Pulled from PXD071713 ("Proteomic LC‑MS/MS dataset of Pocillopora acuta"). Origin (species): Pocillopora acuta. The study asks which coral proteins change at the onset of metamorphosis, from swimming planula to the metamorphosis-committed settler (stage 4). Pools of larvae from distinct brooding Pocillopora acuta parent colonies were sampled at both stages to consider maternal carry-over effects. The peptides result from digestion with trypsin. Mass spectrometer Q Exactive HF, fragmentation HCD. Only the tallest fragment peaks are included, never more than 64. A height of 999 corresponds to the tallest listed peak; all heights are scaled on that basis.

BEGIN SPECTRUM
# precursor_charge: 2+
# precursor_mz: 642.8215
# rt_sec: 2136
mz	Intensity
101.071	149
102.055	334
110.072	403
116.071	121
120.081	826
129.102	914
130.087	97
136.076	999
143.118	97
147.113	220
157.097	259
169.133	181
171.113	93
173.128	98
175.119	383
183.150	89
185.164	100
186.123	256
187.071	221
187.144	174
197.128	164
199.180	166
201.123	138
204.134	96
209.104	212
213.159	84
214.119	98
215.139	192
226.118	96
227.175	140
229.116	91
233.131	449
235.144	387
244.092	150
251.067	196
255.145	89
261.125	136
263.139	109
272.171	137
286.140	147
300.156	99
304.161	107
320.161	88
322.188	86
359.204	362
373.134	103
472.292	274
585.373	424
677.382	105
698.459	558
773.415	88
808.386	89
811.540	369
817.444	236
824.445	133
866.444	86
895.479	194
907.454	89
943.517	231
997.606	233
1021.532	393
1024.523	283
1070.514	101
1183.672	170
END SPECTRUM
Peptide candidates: {"M[Oxidation]IEAFNFVAAR": 0.99}
Elemental formula: C58H89N15O16S
Precursor error: -3.7 ppm
Bonds covered: 5 of 10
Measured neutral mass: 1283.628 Da
Order not fixed by the main ion series: M1-I2, N6-A10
Assignments:
m/z 102.06: immonium E
m/z 120.08: immonium F
m/z 175.12: y1
m/z 197.13: b2-CH4SO
m/z 233.13: a2
m/z 261.13: b2
m/z 677.38: y6
m/z 824.45: y7
m/z 895.48: y8
m/z 1024.52: y9
Likely co-fragmented peptide: VGEGEILLISPR (2+, m/z 641.87): b2 157.10, y2 272.17, b3 286.14, y3 359.20, y4 472.29, y5 585.37, y6 698.46, y7 811.54, y9 997.61, y11 1183.67